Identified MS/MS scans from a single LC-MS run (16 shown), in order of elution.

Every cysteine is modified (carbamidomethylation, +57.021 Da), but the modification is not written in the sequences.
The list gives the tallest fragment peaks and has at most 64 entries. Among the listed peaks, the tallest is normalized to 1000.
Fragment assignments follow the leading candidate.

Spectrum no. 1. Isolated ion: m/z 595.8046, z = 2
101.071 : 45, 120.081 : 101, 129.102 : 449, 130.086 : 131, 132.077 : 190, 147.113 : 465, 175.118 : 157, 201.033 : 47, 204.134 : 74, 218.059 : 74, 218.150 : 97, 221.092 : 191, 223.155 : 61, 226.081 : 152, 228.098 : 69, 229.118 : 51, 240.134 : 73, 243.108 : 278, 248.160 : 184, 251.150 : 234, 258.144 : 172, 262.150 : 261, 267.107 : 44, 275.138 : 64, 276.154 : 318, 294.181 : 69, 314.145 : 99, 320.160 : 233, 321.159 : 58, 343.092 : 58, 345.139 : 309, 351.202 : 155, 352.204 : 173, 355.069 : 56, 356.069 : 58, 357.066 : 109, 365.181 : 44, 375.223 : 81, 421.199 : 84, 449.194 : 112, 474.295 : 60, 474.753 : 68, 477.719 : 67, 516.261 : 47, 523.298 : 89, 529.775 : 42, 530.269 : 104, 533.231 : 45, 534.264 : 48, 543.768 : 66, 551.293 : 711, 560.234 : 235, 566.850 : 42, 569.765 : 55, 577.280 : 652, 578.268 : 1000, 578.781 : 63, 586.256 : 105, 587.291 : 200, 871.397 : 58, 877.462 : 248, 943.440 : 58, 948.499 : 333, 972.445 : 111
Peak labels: imm. Q (101.071), y1-H2O (129.102), y1-NH3 (130.086), y1 (147.113), b2-NH3 (226.081), b2 (243.108), y2 (248.160), b3 (314.145), y9^2 (474.753), y10-H2O^2 (529.775), y10-NH3^2 (530.269), prec-NH3^2 (587.291), y8 (877.462), b9 (943.440), y9 (948.499)
Best hit: NQAGSKVEETK
Chance of being right: 90%
PTMs: none | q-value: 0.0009

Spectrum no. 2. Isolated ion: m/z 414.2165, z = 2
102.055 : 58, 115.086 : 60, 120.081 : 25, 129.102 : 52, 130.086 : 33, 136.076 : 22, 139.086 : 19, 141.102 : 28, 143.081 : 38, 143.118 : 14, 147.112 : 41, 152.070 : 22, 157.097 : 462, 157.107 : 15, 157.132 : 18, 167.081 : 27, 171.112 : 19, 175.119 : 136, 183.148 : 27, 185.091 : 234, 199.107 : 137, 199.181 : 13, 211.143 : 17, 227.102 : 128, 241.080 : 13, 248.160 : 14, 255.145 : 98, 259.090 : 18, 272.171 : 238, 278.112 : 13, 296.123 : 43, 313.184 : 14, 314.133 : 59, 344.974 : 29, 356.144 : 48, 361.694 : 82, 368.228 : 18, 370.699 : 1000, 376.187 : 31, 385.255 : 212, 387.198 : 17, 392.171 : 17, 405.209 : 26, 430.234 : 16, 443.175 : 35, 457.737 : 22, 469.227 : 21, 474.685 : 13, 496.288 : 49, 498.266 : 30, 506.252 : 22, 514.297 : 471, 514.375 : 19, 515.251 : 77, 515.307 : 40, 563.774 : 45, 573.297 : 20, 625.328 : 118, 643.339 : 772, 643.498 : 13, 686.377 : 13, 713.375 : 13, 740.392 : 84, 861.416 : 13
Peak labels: imm. E (102.055), a2 (157.097), y1-H2O (157.107), b2-H2O (167.081), y1 (175.119), int LP-CO (183.148), b2 (185.091), int PE-CO (199.107), int LP (211.143), int PE (227.102), int EE-H2O (241.080), y2-NH3 (255.145), int EE (259.090), y2 (272.171), b3-H2O (296.123), b3 (314.133), int PEE (356.144), y6-H2O^2 (361.694), y3-NH3 (368.228), y6^2 (370.699), y3 (385.255), prec-H2O^2 (405.209), b4 (443.175), int PEEL (469.227), y4-H2O (496.288), y4 (514.297), y5-H2O (625.328), y5 (643.339), y6 (740.392)
Best hit: SPEELPR
Chance of being right: 99%
PTMs: none | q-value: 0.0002

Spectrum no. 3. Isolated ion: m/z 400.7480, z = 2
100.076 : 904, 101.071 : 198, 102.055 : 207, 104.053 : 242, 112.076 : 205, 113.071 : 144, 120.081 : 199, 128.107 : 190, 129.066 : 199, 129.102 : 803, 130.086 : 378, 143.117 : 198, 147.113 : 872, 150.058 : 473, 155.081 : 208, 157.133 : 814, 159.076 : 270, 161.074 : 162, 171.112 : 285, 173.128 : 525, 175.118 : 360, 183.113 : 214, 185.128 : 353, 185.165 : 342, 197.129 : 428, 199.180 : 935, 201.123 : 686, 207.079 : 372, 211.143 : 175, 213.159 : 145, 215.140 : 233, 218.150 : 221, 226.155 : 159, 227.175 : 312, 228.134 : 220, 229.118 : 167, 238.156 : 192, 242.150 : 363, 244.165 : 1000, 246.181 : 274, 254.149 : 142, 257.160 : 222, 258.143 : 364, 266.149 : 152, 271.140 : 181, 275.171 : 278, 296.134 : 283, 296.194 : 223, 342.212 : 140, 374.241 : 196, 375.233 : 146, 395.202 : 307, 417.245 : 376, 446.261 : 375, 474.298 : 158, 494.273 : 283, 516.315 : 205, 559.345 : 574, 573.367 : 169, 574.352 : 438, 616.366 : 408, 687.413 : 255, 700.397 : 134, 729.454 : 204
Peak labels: a2 (101.071), b2 (129.066), y1-H2O (129.102), y1-NH3 (130.086), y1 (147.113), y2-H2O (226.155), b3 (242.150), y2 (244.165), y4 (446.261), y5 (559.345), y7 (729.454)
Best hit: AGLITTPK
Chance of being right: 90%
Also possible: QLLEVAK, 5%
The fragments do not clearly separate these candidates.
PTMs: none | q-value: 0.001

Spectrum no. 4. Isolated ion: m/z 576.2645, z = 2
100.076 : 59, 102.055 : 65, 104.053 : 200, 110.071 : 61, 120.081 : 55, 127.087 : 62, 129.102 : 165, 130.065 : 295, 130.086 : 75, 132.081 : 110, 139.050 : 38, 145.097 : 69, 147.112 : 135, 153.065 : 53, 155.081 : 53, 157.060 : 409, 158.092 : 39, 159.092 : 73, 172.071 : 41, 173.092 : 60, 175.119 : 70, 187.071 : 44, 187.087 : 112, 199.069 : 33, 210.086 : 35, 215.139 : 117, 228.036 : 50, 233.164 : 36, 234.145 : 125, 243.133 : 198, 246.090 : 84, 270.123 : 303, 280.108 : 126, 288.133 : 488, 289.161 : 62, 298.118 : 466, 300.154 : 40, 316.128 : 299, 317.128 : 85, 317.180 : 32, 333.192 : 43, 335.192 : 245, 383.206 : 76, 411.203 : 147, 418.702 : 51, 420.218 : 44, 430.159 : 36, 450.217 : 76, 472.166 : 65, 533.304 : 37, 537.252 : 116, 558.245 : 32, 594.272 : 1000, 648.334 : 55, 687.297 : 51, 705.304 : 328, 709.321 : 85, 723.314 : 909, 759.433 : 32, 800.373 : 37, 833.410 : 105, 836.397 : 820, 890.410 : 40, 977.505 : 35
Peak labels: a1 (102.055), y1-H2O (129.102), y1-NH3 (130.086), y1 (147.112), imm. W (159.092), int EG (187.071), int LE-CO (215.139), y2 (234.145), int LE (243.133), a2 (288.133), b2-H2O (298.118), int LEG (300.154), b2 (316.128), y3-H2O (317.180), y3 (335.192), b3-H2O (411.203), y8^2 (418.702), y4 (450.217), y5 (537.252), y6 (594.272), y7-H2O (705.304), y7 (723.314), y8 (836.397)
Best hit: EWLEGSDTSK
Chance of being right: 99%
PTMs: none | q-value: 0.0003

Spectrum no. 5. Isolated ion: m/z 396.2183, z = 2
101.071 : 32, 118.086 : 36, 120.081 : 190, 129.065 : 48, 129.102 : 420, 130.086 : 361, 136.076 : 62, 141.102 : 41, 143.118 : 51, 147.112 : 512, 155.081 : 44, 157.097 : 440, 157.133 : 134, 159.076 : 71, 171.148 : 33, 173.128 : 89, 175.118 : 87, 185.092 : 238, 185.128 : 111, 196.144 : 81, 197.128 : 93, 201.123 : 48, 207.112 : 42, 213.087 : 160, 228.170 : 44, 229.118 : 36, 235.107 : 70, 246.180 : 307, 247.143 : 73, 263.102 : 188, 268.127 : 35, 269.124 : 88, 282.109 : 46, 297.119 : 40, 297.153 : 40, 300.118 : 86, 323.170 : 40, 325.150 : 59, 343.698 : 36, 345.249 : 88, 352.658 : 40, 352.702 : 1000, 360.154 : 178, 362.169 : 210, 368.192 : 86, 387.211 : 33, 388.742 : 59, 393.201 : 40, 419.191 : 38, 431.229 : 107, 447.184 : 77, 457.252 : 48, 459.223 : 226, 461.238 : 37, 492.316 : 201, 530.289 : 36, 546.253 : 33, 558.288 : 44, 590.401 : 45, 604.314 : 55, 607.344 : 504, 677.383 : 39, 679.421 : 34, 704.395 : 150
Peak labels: imm. F (120.081), y1-H2O (129.102), y1-NH3 (130.086), y1 (147.112), a2 (157.097), b2 (185.092), int PD (213.087), y2-H2O (228.170), int DF-CO (235.107), y2 (246.180), int FV (247.143), int DF (263.102), b3-H2O (282.109), b3 (300.118), y6-H2O^2 (343.698), y3 (345.249), y6^2 (352.702), int PDF (360.154), int DFV (362.169), prec-H2O^2 (387.211), a4 (419.191), b4 (447.184), int PDFV (459.223), int DFVV (461.238), y4 (492.316), b5 (546.253), int PDFVV (558.288), y5 (607.344), y6 (704.395)
Best hit: SPDFVVK
Chance of being right: 99%
PTMs: none | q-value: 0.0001

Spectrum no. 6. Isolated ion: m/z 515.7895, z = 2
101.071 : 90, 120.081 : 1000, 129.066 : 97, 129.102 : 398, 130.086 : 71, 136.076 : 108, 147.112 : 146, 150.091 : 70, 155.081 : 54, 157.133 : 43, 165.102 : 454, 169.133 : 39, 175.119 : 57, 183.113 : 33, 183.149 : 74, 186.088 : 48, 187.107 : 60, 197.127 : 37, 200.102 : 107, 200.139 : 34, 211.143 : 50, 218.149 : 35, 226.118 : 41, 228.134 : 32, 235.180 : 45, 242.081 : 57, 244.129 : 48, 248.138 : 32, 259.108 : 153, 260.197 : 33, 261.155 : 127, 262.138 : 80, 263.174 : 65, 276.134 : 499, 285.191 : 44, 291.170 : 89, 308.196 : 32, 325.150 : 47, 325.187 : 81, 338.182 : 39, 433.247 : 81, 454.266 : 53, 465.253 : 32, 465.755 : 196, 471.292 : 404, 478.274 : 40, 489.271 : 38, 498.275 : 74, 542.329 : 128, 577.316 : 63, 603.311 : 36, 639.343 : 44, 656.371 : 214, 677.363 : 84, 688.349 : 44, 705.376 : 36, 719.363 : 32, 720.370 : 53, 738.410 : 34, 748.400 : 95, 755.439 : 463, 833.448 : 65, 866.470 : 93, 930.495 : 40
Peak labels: imm. Q (101.071), imm. F (120.081), y1-H2O (129.102), y1-NH3 (130.086), y1 (147.112), int PL-CO (183.149), int NA (186.088), int QV-CO (200.139), int PL (211.143), int QV (228.134), y2-NH3 (244.129), a2 (248.138), b2-NH3 (259.108), y2 (261.155), b2 (276.134), int PLN (325.187), y4-NH3 (454.266), y4 (471.292), y5 (542.329), y6-NH3 (639.343), y6 (656.371), y7-NH3 (738.410), y7 (755.439), y8-NH3 (866.470)
Best hit: FQVNAPLNK
Chance of being right: 99%
PTMs: none | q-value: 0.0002

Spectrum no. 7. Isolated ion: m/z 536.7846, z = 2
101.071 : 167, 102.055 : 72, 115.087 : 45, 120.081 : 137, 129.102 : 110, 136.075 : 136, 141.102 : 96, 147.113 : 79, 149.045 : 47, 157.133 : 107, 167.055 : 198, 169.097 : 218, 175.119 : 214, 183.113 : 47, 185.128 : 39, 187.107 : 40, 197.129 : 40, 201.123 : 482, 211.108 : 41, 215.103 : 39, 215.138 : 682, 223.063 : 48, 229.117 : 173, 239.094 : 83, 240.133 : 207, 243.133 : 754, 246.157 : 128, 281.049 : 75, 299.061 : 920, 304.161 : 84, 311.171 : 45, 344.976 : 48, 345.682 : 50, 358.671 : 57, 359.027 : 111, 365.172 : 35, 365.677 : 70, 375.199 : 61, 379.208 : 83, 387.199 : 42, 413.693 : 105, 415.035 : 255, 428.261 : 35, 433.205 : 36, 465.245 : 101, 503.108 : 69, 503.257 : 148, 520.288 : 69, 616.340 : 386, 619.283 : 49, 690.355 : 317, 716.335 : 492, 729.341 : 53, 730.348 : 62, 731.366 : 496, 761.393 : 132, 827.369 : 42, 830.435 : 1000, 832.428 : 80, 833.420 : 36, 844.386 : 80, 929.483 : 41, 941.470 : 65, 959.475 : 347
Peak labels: imm. Q (101.071), imm. E (102.055), y1 (175.119), int VD-CO (187.107), int EV-CO (201.123), int EV-H2O (211.108), int VD (215.103), a2 (215.138), int EV (229.117), b2 (243.133), y2 (246.157), y3 (375.199), y4 (503.257), y5 (616.340), y6 (731.366), y7 (830.435), y8-H2O (941.470), y8 (959.475)
Best hit: IEVDLQEAR
Chance of being right: 99%
PTMs: none | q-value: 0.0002

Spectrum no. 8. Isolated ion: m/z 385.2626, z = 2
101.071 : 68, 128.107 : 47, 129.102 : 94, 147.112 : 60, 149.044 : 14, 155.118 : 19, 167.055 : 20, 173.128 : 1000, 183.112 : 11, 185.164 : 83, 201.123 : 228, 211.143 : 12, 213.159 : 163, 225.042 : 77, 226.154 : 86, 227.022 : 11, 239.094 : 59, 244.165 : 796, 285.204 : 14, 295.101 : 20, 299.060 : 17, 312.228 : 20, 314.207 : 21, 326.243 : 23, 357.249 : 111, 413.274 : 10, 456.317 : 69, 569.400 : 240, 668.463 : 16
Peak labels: y1-H2O (129.102), y1 (147.112), a2 (173.128), b2-H2O (183.112), int VI-CO (185.164), b2 (201.123), int IP (211.143), int VI (213.159), y2-H2O (226.154), y2 (244.165), y5^2 (285.204), int VIV (312.228), b3 (314.207), int IVI (326.243), y3 (357.249), b4 (413.274), y4 (456.317), y5 (569.400), y6 (668.463)
Best hit: TVIVIPK
Chance of being right: 99%
PTMs: none | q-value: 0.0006

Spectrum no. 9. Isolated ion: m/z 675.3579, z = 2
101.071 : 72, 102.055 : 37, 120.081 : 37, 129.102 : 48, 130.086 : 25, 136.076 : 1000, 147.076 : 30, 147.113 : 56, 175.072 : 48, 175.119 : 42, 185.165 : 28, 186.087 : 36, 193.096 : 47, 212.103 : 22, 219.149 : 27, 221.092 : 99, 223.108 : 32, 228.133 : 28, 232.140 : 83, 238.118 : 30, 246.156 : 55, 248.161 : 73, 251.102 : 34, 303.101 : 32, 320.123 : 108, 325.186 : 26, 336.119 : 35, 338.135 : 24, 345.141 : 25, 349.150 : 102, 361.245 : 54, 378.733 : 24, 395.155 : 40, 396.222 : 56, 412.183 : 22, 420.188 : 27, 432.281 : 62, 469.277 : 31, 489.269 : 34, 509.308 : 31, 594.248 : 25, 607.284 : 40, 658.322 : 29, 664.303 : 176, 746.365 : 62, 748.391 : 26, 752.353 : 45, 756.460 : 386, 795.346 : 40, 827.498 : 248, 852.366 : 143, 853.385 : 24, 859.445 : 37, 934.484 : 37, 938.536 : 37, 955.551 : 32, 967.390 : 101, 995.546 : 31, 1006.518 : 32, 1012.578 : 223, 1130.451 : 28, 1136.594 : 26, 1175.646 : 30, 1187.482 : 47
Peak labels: imm. Q (101.071), y1-H2O (129.102), y1-NH3 (130.086), imm. Y (136.076), a2 (147.076), y1 (147.113), b2 (175.072), int GQ (186.087), int PN (212.103), int SY-CO (223.108), int NL (228.133), y2 (248.161), int SY (251.102), b3-H2O (320.123), int PNL (325.186), b3 (338.135), int YGQ (349.150), y3 (361.245), y7^2 (378.733), b4 (395.155), int APNL (396.222), int YGQA (420.188), y4 (432.281), y9-H2O^2 (469.277), int PNLAL (509.308), b6 (594.248), y7 (756.460), y8 (827.498), y9-NH3 (938.536), y9 (955.551), y10-NH3 (995.546), y10 (1012.578), y11 (1175.646)
Best hit: SSYGQAPNLALTK
Chance of being right: 99%
PTMs: none | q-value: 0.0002
Apparently also in the isolation window: YGYDGMGPYDGR (2+, m/z 675.78): y1 (175.119), b2 (221.092), y2 (232.140), y5 (607.284), y6 (664.303), y7 (795.346), y8 (852.366), y9 (967.390), y10 (1130.451), y11 (1187.482)

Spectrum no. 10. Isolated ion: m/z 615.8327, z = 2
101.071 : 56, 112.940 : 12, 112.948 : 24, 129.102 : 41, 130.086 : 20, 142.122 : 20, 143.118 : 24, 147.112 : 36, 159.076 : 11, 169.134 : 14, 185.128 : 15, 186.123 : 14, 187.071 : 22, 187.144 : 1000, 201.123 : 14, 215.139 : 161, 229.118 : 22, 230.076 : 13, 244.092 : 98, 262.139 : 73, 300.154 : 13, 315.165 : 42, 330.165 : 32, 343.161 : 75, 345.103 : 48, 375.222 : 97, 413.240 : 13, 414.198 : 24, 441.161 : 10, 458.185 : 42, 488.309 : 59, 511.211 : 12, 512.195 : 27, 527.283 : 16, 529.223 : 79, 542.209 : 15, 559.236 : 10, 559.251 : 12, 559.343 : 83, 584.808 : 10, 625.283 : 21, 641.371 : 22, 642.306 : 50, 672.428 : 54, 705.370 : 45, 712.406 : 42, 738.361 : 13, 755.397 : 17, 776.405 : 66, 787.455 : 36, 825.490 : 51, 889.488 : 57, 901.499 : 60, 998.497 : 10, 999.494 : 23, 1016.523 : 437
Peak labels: y1-H2O (129.102), y1-NH3 (130.086), y1 (147.112), int IA (185.128), a2 (187.144), int ID-CO (201.123), b2 (215.139), int ID (229.118), int DN (230.076), y2 (262.139), int DIA (300.154), b3 (330.165), int IDN (343.161), int DND (345.103), y3 (375.222), int DIAI (413.240), int NDIA (414.198), int IDND (458.185), y4 (488.309), b5-NH3 (542.209), b5 (559.236), y5 (559.343), y6 (672.428), y7 (787.455), y8 (901.499), y9-NH3 (999.494), y9 (1016.523)
Best hit: TIDNDIAIIDK
Chance of being right: 99%
PTMs: none | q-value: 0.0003

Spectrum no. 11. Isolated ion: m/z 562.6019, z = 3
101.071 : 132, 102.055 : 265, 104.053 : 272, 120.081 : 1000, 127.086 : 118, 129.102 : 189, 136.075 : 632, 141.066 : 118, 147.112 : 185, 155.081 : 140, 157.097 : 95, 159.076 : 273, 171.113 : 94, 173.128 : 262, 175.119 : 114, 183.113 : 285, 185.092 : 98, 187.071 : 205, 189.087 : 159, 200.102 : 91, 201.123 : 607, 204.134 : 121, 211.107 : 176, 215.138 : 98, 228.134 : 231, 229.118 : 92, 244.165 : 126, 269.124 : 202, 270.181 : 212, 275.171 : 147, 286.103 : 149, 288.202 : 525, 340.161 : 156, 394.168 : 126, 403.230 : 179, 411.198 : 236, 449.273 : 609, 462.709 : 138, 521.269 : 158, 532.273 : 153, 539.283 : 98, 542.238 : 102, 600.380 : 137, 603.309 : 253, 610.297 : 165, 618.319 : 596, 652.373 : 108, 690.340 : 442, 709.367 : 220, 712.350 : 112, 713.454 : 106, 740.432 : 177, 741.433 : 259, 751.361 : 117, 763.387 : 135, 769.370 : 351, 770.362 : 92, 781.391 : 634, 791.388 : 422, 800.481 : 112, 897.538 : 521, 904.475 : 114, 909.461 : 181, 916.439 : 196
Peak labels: a1 (102.055), imm. M (104.053), imm. F (120.081), y1-H2O (129.102), imm. Y (136.075), y1 (147.112), a2 (201.123), b2-H2O (211.107), b2 (229.118), int PGN (269.124), int PGNA (340.161), int PGNAA (411.198), int PGNAAM (542.238), y6 (712.350), y7-H2O (751.361), y7 (769.370), y8 (916.439)
Best hit: EVPGNAAMFGTYEATK
Chance of being right: 90%
PTMs: none | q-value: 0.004

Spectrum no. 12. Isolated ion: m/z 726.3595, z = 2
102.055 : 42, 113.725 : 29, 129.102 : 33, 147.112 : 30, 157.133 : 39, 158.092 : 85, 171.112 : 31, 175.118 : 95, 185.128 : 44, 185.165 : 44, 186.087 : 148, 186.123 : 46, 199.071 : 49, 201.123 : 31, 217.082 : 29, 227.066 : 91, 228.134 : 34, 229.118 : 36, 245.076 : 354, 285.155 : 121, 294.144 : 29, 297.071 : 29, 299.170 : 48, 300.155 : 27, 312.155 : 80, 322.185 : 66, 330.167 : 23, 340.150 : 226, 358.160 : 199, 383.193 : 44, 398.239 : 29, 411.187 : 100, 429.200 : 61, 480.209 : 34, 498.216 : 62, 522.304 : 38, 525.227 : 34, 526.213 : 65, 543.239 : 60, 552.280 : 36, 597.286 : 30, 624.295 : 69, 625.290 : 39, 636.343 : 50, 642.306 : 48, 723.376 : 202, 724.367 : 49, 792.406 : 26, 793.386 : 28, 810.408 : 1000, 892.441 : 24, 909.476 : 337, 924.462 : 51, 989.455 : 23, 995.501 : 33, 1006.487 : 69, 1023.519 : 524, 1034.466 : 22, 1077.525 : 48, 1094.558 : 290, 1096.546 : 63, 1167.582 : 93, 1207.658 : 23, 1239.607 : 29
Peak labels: a1 (102.055), int LA-CO (157.133), y1-NH3 (158.092), y1 (175.118), int LA (185.128), int SL (201.123), a2 (217.082), b2-H2O (227.066), int DL (229.118), b2 (245.076), int LAN (299.170), int DLA (300.155), y2 (322.185), a3 (330.167), b3-H2O (340.150), b3 (358.160), int LANV (398.239), b4-H2O (411.187), b4 (429.200), y4 (522.304), b5-H2O (525.227), b5-NH3 (526.213), b5 (543.239), b6-H2O (624.295), y5 (636.343), b6 (642.306), y6 (723.376), y7-H2O (792.406), y7-NH3 (793.386), y7 (810.408), y8-NH3 (892.441), y8 (909.476), y9-NH3 (1006.487), y9 (1023.519), y10-NH3 (1077.525), y10 (1094.558)
Best hit: EDLANVSSNSLFR
Chance of being right: 99%
PTMs: none | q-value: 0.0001
Apparently also in the isolation window: NAVATASIFTAEEK (2+, m/z 726.37): y1 (147.112), b2 (186.087), b3 (285.155), y8 (924.462), y9 (995.501), y10 (1096.546), y11 (1167.582)

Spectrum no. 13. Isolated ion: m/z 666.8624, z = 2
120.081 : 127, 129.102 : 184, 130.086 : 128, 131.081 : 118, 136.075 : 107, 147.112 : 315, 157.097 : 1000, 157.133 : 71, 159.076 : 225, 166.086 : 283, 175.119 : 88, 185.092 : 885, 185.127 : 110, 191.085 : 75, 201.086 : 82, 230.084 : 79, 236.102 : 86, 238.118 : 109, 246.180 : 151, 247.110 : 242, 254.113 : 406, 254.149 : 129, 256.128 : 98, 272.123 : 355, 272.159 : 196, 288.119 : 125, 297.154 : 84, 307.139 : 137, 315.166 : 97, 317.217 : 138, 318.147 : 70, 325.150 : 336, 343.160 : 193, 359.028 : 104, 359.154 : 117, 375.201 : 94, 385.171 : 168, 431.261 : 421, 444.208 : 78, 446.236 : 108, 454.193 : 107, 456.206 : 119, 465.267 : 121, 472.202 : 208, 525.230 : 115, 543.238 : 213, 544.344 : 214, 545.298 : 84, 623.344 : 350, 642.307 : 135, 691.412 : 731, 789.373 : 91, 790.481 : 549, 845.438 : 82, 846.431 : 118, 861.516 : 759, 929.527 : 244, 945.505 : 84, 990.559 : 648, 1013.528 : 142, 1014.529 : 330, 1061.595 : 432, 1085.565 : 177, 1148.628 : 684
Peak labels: imm. F (120.081), y1-H2O (129.102), y1-NH3 (130.086), int SA-CO (131.081), y1 (147.112), a2 (157.097), int SA (159.076), b2 (185.092), int AE (201.086), int PSA-H2O (238.118), y2 (246.180), b3-H2O (254.113), int PSA (256.128), b3 (272.123), int SAE (288.119), a4 (315.166), y3 (317.217), b4-H2O (325.150), b4 (343.160), int SAEA (359.154), int FIN (375.201), int PSAE (385.171), y4 (431.261), a5 (444.208), int FINA (446.236), b5-H2O (454.193), int PSAEA (456.206), b5 (472.202), b6-H2O (525.230), b6 (543.238), y5 (544.344), y12^2 (623.344), b7 (642.307), y6 (691.412), b8 (789.373), y7 (790.481), y8 (861.516), y9 (990.559), y10 (1061.595), y11 (1148.628)
Best hit: SPSAEAVFINAVK
Chance of being right: 99%
PTMs: none | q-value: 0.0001

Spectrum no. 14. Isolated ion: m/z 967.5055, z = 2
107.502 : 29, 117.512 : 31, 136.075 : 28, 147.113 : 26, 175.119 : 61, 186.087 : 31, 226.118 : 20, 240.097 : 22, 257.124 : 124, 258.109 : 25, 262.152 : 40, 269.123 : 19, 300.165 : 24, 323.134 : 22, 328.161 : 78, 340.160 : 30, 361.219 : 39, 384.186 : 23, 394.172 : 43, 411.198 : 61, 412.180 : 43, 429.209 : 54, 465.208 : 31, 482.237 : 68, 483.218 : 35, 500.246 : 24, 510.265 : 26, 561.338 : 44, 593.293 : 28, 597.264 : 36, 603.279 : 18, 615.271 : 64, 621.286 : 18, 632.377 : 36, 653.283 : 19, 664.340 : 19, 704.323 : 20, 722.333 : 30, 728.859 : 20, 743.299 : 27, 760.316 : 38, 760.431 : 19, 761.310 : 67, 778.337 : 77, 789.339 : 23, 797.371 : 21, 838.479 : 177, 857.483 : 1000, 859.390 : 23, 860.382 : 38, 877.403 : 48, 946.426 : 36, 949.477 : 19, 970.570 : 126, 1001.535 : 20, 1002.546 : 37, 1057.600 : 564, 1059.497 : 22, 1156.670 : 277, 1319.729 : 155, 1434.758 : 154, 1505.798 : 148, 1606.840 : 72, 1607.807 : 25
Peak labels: imm. Y (136.075), y1 (175.119), int AN (186.087), int PGA (226.118), b3-NH3 (240.097), b3 (257.124), y2 (262.152), a4 (300.165), b4 (328.161), y3 (361.219), int PGAAS (384.186), b5-H2O (411.198), b5-NH3 (412.180), b5 (429.209), b6-H2O (482.237), b6-NH3 (483.218), b6 (500.246), y5 (561.338), b7-H2O (597.264), b7 (615.271), y6 (632.377), y8 (760.431), b8-NH3 (761.310), b8 (778.337), y9 (857.483), b9-H2O (859.390), b9-NH3 (860.382), b9 (877.403), b10-H2O (946.426), y10 (970.570), y11 (1057.600), y12 (1156.670), y13 (1319.729), y14 (1434.758), y15 (1505.798), y16 (1606.840)
Best hit: AANATADYVSLPGAASIVSR
Chance of being right: 99%
PTMs: none | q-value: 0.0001

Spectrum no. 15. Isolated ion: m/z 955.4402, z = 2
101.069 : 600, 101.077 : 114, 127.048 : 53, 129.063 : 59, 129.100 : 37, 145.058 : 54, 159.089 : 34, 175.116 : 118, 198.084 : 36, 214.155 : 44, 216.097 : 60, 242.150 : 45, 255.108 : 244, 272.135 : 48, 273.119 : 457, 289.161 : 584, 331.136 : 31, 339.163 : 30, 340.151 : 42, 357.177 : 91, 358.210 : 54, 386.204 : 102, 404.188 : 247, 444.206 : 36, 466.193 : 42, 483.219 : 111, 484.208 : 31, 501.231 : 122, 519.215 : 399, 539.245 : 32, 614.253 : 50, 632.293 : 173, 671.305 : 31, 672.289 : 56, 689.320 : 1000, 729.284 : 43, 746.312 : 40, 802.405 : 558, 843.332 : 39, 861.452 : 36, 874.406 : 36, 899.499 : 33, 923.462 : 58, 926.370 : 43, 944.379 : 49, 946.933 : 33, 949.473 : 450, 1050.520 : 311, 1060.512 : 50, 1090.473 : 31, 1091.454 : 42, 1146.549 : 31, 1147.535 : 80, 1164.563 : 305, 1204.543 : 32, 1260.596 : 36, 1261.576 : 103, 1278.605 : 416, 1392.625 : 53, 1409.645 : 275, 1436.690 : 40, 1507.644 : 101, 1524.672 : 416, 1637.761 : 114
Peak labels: imm. Q (101.069), b2-H2O (127.048), b2 (145.058), int QL-CO (214.155), int SQ (216.097), int QL (242.150), b3-H2O (255.108), y2-NH3 (272.135), b3 (273.119), y2 (289.161), int QLD (357.177), a4 (358.210), b4 (386.204), y3 (404.188), int SQLD (444.206), b5-H2O (483.219), b5-NH3 (484.208), b5 (501.231), y4 (519.215), y5 (632.293), y6-H2O (671.305), y6-NH3 (672.289), y6 (689.320), b7-NH3 (729.284), b7 (746.312), y7 (802.405), b8-NH3 (843.332), y15-H2O^2 (874.406), b9-NH3 (944.379), prec-NH3^2 (946.933), y8 (949.473), y9 (1050.520), b10-NH3 (1091.454), y10-H2O (1146.549), y10-NH3 (1147.535), y10 (1164.563), y11-H2O (1260.596), y11 (1278.605), y12-NH3 (1392.625), y12 (1409.645), y13-NH3 (1507.644), y13 (1524.672), y14 (1637.761)
Best hit: GSQLDMNNTFLGLDDNR
Chance of being right: 99%
PTMs: none | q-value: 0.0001

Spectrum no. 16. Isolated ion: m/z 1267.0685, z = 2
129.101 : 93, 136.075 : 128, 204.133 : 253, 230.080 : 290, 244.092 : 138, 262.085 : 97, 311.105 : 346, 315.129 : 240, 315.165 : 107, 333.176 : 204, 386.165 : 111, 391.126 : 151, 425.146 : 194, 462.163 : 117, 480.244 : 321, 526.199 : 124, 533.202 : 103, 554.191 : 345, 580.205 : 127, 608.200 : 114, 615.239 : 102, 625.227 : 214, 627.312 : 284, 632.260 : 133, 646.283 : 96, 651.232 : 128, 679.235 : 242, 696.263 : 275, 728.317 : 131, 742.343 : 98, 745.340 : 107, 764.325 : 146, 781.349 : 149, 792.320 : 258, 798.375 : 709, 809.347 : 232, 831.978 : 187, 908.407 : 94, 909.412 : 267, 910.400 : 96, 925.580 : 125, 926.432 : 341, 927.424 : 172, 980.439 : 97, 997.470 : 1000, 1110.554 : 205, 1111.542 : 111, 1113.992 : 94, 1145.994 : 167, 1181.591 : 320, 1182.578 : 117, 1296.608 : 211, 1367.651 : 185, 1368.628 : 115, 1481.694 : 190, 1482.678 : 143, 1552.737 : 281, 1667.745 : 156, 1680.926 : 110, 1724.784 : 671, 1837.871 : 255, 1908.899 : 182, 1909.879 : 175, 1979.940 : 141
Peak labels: y1-H2O (129.101), imm. Y (136.075), y2 (204.133), int NE (244.092), int M(+15.99)N (262.085), b2 (311.105), int NEA (315.129), y3-H2O (315.165), y3 (333.176), int NEAA (386.165), int M(+15.99)NE (391.126), b3 (425.146), int M(+15.99)NEA (462.163), y4 (480.244), b4 (554.191), b5-NH3 (608.200), b5 (625.227), y5 (627.312), b6-NH3 (679.235), b6 (696.263), y7-NH3 (781.349), b7-NH3 (792.320), y7 (798.375), b7 (809.347), y8-NH3 (909.412), y8 (926.432), y9-NH3 (980.439), y9 (997.470), y10 (1110.554), y11 (1181.591), y12 (1296.608), y13 (1367.651), y14 (1481.694), y15 (1552.737), y17 (1724.784), y18 (1837.871), y19 (1908.899), y20 (1979.940)
Best hit: YM(+15.99)NEAALGDANADAIAQGNFFEGK
Chance of being right: 99%
PTMs: oxidation on M2 | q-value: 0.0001

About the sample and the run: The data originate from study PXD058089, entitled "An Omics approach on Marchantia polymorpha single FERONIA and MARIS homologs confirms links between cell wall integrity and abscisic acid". Sample source (organism): Marchantia polymorpha. Recorded for this sample: run type: fraction series; material: thallus with rhizoids; pooled conditions: Tak-1, Tak-2, Mpfer-1, Mpmri-1; extract: strong cation exchange fractionation; fraction: SCX fraction 5. The digest was prepared with trypsin. Spectra were recorded on Q Exactive Plus using HCD fragmentation.